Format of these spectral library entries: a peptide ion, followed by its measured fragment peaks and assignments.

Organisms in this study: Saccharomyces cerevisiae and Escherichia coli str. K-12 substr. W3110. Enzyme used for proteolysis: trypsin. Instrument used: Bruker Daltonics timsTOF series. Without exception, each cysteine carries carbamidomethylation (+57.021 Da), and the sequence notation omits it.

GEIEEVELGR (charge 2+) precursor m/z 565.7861
229.1262|2
243.1383|2
252.0994|2
268.1078|3
272.1058|3
292.6567|2
310.1932|2
314.2069|2
340.1471|5
345.2243|12 y3
348.1521|3
353.1788|2
354.1725|2
358.7084|2
359.1678|4
371.1677|3
371.2024|2
372.1800|6
384.1770|5
385.2153|4
387.2071|2
400.7179|2
403.2305|6
415.1588|2
421.2074|3
422.2376|2
428.1967|5
440.2243|3
443.6988|5
444.7084|3
447.2110|2
449.6246|2
453.1859|2
474.2657|16 y4
483.6935|2
484.1848|3
494.2196|2
498.1988|2
501.2109|5
517.2964|3
528.9236|2
533.2934|3
538.2322|4
540.7780|2
556.2410|2
556.7795|2 prec-H2O^2+
558.2608|2
573.3136|4
573.3333|43 y5
573.3926|2
600.2826|6
604.2704|4
621.2990|9
629.3782|2
643.3355|2
646.3880|2
684.3647|4 y6-H2O
684.3723|6
692.3340|26
702.3086|2
702.3755|67 y6
703.4139|2
715.4086|4
717.4180|4
743.3986|8
763.4446|2
779.3818|2
789.3488|6
796.4026|2
800.4081|2
806.3767|30
813.4093|13 y7-H2O
814.4344|2
817.3434|8
819.4306|2
827.4672|8
828.4563|2
831.3432|2
831.4197|100 y7
831.4500|4
833.4531|2
841.4046|3
886.4114|8
887.4462|2
903.4297|50
927.4593|2
943.4942|3
944.5032|22 y8
953.3926|3
983.4130|8
983.4435|2
986.4545|2
999.5026|2
1018.4434|2
1018.4744|5
1025.4185|2
1092.5490|2
1123.6028|3
1129.5662|18
1132.5173|6
Probability correct: 0.99

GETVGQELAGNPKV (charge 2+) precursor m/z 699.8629
215.0949|2
226.1513|3
243.1273|2
244.1724|2
258.1107|3
260.1192|2 a3
270.1084|13 b3-H2O
288.1195|14 b3
315.1216|3
315.1301|3 GQE internal
341.1797|9
342.1615|2
342.1734|2
343.2317|11 y3
343.2366|15
359.1925|3
369.1751|13 b4-H2O
396.1850|2
416.2151|3 a5
426.1975|5 b5-H2O
428.2885|4
444.2094|2 b5
454.2357|3
457.2744|5 y4
468.2600|2
478.2531|2
480.2075|4
482.2177|3
514.2958|19 y5
527.2695|2
528.2453|2
544.2705|3 a6
545.2538|3
554.2418|2
554.2588|4 b6-H2O
556.3049|7 y11^2+
557.2690|2
568.3069|4 y6-NH3
572.2638|4 b6
580.3157|2
584.2681|2
585.3361|31 y6
586.3860|2
595.2907|4
596.2731|3
598.3270|5 y12-NH3^2+
625.2985|2
652.2803|3
652.3100|3
656.2890|2
668.3086|2
670.3088|3
677.3152|3
681.3513|2
681.8484|2
682.3463|3
690.8518|6 prec-H2O^2+
692.3118|3
701.8443|4
718.3723|2
723.3565|3
752.3485|4
772.4346|2
778.3768|2
796.3782|2 b8-H2O
814.3947|5 b8
822.3967|2
827.4602|35 y8
827.4985|2
867.4214|4 b9-H2O
876.4213|2
907.4711|3
908.3618|2
914.4783|3
914.5109|2
932.4894|2
938.4906|6 y9-NH3
941.4581|4
955.5179|19 y9
958.5144|2
967.5207|2
994.5189|13 y10-H2O
994.5571|3
995.5095|3 y10-NH3
1011.4701|8
1012.5367|100 y10
1038.4845|2 b11-H2O
1039.4728|3 b11-NH3
1056.5010|3 b11
1111.6082|12 y11
1111.6194|10
1212.6566|21 y12
1219.6271|2
1271.5637|5
1272.5165|2
1364.5863|5
1380.7008|14
1398.6863|15
1398.7650|11
1400.7772|7
Probability correct: 0.99